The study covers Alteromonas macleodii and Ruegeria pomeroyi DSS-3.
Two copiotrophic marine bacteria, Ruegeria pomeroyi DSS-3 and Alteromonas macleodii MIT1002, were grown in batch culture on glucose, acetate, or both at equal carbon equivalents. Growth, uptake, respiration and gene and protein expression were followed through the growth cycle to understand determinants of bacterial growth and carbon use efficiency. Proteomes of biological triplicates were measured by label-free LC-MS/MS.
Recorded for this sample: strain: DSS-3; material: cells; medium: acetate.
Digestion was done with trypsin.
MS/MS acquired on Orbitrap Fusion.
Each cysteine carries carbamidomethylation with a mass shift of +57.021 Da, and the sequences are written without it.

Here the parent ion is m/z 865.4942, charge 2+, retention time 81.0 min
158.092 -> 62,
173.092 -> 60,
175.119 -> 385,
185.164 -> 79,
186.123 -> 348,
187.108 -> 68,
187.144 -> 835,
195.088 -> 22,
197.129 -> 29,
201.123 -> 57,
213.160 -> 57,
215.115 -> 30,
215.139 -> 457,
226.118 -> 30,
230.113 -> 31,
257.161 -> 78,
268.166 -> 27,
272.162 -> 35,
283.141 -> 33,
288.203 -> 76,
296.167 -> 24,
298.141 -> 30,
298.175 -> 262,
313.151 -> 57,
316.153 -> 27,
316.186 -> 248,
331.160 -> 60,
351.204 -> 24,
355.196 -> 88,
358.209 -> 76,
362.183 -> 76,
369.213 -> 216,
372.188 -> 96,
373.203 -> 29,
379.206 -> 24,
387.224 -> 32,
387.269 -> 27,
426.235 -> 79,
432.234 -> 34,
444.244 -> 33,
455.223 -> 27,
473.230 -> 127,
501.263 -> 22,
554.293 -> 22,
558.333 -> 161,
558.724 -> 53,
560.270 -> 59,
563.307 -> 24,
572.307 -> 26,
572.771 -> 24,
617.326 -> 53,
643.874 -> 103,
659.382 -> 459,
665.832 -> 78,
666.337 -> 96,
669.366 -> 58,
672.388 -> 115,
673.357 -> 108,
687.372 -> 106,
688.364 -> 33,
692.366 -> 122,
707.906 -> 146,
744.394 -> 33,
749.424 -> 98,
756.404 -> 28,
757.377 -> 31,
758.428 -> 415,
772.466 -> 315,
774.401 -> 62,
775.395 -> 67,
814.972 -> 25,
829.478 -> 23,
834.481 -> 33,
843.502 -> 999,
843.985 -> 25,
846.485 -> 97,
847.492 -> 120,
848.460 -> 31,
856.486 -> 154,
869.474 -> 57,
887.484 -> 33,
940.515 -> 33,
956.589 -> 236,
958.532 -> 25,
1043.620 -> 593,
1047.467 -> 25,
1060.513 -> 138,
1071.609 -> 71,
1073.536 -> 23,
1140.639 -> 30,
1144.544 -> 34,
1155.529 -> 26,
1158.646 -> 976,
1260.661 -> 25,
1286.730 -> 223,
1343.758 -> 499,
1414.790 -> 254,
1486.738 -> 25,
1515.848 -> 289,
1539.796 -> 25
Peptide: TITAGKDSIAITGNVLR - almost certain, 99%
Elemental formula: C74H132N22O25; Calculated monoisotopic mass: 1728.9734 Da; Share of listed intensity explained: 82%; Backbone bonds with an ion: 15 of 16; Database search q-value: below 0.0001; Source protein: Isocitrate dehydrogenase [NADP] (icd, Q5LKR6); Protein positions: 530-546; Measured neutral mass: 1728.974 Da; Residues whose order the peaks leave open: G13-N14
Peak assignments: 158.092 [y1-NH3], 173.092 [TA internal], 175.119 [y1], 185.164 [VL-CO internal], 186.123 [GK internal], 187.144 [a2], 197.129 [b2-H2O], 201.123 [SI internal], 213.160 [VL internal], 215.139 [b2], 230.113 [TAG internal], 257.161 [AGK internal], 272.162 [SIA internal], 288.203 [y2], 298.141 [DSI-H2O internal], 298.175 [b3-H2O], 313.151 [KDS-H2O internal], 316.153 [DSI internal], 316.186 [b3], 331.160 [KDS internal], 358.209 [TAGK internal], 369.213 [b4-H2O], 372.188 [AGKD internal], 387.224 [b4], 387.269 [y3], 426.235 [b5-H2O], 444.244 [b5], 558.333 [y5], 643.874 [y12++], 659.382 [y6], 672.388 [y13++], 687.372 [b7], 707.906 [y14++], 749.424 [y15-H2O++], 757.377 [b8-NH3], 758.428 [y15++], 772.466 [y7], 774.401 [b8], 814.972 [y16++], 843.502 [y8], 856.486 [p-H2O++], 869.474 [b9-H2O], 887.484 [b9], 940.515 [b10-H2O], 956.589 [y9], 958.532 [b10], 1043.620 [y10], 1071.609 [b11], 1140.639 [y11-H2O], 1158.646 [y11], 1286.730 [y12], 1343.758 [y13], 1414.790 [y14], 1515.848 [y15]